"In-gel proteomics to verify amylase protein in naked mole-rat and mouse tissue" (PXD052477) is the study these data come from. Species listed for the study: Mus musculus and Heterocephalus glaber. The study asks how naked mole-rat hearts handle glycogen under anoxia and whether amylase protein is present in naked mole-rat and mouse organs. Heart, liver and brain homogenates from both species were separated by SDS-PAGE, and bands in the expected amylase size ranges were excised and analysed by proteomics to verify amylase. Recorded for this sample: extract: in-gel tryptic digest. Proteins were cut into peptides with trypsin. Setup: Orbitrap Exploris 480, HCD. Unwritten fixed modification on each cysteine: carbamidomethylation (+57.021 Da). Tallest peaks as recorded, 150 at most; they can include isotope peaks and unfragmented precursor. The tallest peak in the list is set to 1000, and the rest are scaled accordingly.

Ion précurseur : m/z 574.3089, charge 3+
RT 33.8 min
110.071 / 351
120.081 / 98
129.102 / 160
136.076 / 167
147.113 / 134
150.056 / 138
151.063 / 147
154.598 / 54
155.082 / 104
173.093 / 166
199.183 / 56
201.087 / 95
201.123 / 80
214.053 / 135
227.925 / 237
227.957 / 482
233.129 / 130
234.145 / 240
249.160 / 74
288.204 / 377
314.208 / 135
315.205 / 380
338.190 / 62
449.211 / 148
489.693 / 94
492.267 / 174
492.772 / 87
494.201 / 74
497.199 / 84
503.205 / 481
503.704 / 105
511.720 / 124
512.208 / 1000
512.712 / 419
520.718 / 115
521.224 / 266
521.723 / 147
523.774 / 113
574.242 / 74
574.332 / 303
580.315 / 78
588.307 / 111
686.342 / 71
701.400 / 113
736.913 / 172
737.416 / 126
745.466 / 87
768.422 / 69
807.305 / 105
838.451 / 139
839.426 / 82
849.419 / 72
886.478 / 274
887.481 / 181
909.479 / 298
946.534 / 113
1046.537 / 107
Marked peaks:
ion	m/z
y3	315.205
immonium H	110.071
y9	909.479
y14^2	736.913
y1-H2O	129.102
b4	449.211
y8	838.451
SLI internal	314.208
y1	147.113
y14^2 M+1	737.416
y10^2	523.774
y10	1046.537
y2-NH3	201.123
y11^2	580.315
First choice: TM[Oxidation]SLILHAADISHPAK
Reliability: confident, 99%
Monoisotopic mass: 1719.8978 Da
Cleavages seen: 8 of 15
Precursor neutral mass: 1719.905 Da
Stretches of unproven order: T1-M2, S3-L4, A9-H13, P14-A15